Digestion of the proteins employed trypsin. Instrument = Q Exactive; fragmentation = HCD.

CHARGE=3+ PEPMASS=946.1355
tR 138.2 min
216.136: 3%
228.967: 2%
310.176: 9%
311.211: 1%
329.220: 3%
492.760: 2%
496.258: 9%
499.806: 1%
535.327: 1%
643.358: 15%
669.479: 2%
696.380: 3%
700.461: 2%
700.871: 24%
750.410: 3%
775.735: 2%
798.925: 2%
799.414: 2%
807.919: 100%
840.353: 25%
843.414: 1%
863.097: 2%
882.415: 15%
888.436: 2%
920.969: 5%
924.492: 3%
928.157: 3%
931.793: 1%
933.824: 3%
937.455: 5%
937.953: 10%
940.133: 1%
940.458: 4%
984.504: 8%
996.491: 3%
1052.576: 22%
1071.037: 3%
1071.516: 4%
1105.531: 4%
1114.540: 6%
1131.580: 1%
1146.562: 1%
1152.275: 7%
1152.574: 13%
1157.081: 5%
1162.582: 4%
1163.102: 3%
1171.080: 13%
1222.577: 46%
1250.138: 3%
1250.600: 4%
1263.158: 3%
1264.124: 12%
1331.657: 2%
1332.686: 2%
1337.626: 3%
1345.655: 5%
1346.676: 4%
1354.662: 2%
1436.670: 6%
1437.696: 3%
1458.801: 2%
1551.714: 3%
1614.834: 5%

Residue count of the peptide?
Number of residues: 24.

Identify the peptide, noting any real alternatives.
#1 RRLVC(+57.02)LTVATDDVDPEGNESIWYK | 99%

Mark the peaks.
y2 (310.176), y3 (496.258), y5 (696.380), y8 (996.491), y10 (1222.577), y11 (1337.626), y12 (1436.670), y13 (1551.714), b8^2 (499.806), b9^2 (535.327), b11^2 (643.358), b12^2 (700.871), b13^2 (750.410), b14 (1614.834), b14^2 (807.919), b16^2 (920.969), b19^2 (1071.037), b20^2 (1114.540), b21^2 (1171.080), b22^2 (1264.124), b23^2 (1345.655), y23-H2O^2 (1331.657), b14-H2O^2 (798.925), b14-NH3^2 (799.414), b20-H2O^2 (1105.531), b21-NH3^2 (1162.582), parent-H2O^3 (940.133), parent-NH3^3 (940.458)

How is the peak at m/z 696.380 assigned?
Ion: y5. m/z: 696.380. Corresponds to the last 5 residues (SIWYK), charge 1+.

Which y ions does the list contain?
y2, y3, y5, y8, y10, y11, y12 and y13.

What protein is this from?
Dimethylglycine dehydrogenase, mitochondrial (Dmgdh, Q9DBT9), residues 763 to 786.

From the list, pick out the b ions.
b8, b9, b11, b12, b13, b14, b16, b19, b20, b21, b22 and b23.